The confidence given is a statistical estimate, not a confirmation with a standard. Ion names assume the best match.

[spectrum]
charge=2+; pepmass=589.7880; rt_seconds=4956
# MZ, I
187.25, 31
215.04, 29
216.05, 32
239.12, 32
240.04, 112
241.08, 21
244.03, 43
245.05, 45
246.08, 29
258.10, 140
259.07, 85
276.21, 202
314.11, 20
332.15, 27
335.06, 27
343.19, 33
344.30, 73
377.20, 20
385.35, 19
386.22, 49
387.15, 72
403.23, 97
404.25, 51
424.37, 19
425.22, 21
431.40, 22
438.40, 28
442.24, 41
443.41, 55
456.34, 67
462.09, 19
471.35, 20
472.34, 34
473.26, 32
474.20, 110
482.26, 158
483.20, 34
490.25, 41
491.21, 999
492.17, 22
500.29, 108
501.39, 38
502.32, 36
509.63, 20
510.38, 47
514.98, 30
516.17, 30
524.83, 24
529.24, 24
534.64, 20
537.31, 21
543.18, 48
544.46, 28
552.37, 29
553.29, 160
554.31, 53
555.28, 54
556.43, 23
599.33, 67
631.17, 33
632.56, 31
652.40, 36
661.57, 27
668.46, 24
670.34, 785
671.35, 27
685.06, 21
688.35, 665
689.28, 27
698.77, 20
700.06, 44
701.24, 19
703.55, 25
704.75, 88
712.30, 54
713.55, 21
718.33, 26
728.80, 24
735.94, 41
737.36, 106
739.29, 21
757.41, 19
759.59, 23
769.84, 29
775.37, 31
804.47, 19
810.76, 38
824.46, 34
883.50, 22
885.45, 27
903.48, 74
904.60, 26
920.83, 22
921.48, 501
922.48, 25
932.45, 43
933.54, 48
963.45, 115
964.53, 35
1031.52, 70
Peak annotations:
b3-H2O	240.04
b3 or y2-H2O	258.10
y2	276.21
y3-H2O	386.22
y3-NH3	387.15
b5	442.24
y4-NH3	474.20
y4	491.21
y4+i	492.17
b7-H2O	670.34
b7-H2O+i	671.35
b7	688.35
b7+i	689.28
y6	737.36
b8-H2O	757.41
b8	775.37
y7	824.46
b9-H2O	885.45
y8	921.48
y8+i	922.48
b10	1031.52
First choice: ASVPSFVSQQE [99%]
Modified residues: none; Molecular formula: C51H79N13O19; Mass error: -0.1 ppm; Backbone bonds with an ion: 7 of 10; Source protein: Putative G3BP-like protein (nxt3, O94260); Species: Schizosaccharomyces pombe; Precursor neutral mass: 1177.561 Da; Stretches of unproven order: A1-V3, F6-V7

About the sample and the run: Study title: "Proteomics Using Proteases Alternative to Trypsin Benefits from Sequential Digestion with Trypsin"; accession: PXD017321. Species: Schizosaccharomyces pombe OY26. Conditions of this sample: strain: oy26; material: whole cell lysate; extract: in-gel digest with GluC. Digestion of the proteins employed Glu-C. The instrument in this experiment was LTQ Orbitrap Elite; ions were fragmented by CID. Fragments were measured at unit resolution, so match them within 0.5 m/z.